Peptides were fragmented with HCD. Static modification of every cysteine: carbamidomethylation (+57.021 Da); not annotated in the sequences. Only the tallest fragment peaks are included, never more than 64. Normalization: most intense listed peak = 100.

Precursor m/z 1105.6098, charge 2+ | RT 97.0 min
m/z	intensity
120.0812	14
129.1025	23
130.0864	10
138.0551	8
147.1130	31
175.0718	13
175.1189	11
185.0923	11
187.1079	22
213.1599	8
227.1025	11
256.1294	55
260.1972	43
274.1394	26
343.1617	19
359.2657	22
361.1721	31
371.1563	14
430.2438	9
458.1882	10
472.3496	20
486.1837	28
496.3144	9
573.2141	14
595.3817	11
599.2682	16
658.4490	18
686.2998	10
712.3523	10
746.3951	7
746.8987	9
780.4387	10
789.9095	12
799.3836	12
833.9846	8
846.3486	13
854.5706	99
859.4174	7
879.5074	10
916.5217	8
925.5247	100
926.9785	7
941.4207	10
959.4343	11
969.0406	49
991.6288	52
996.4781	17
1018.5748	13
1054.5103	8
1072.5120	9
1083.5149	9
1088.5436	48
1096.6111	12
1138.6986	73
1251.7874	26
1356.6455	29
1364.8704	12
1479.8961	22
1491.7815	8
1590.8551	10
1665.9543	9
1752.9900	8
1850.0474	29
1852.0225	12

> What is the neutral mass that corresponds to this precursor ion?
2209.205 Da, from (m/z − 1.00728) × 2.

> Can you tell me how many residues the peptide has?
21 amino acid residues.

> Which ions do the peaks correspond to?
147.1130 → y1
260.1972 → y2
359.2657 → y3
472.3496 → y4
658.4490 → y6
854.5706 → y8
991.6288 → y9
1138.6986 → y10
1251.7874 → y11
1364.8704 → y12
1479.8961 → y13
1665.9543 → y15
1752.9900 → y16
1850.0474 → y17
925.5247 → y17^2+
969.0406 → y18^2+
1018.5748 → y19^2+
175.0718 → b2
274.1394 → b3
361.1721 → b4
846.3486 → b9
959.4343 → b10
1072.5120 → b11
1356.6455 → b13
129.1025 → y1-18
130.0864 → y1-17
916.5217 → y17-18^2+
256.1294 → b3-18
343.1617 → b4-18
941.4207 → b10-18
1054.5103 → b11-18
1096.6111 → precursor-18^2+
185.0923 → int. SP
187.1079 → int. SV
213.1599 → int. VL
371.1563 → int. PSGE
486.1837 → int. PSGED
496.3144 → int. PVSVL
595.3817 → int. PVSVLV
599.2682 → int. PSGEDL
120.0812 → Imm-F

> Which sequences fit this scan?
SSVSPSGEDLIFHPVSVLVLK
Assignment confidence: firm

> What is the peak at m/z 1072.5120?
That's b11 at m/z 1072.5120, in other words the first 11 residues (SSVSPSGEDLI), charge 1+.

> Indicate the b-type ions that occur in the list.
b2, b3, b4, b9, b10, b11 and b13.

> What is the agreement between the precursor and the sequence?
Taking 1105.6070 as the calculated m/z, the error equals +2.5 ppm.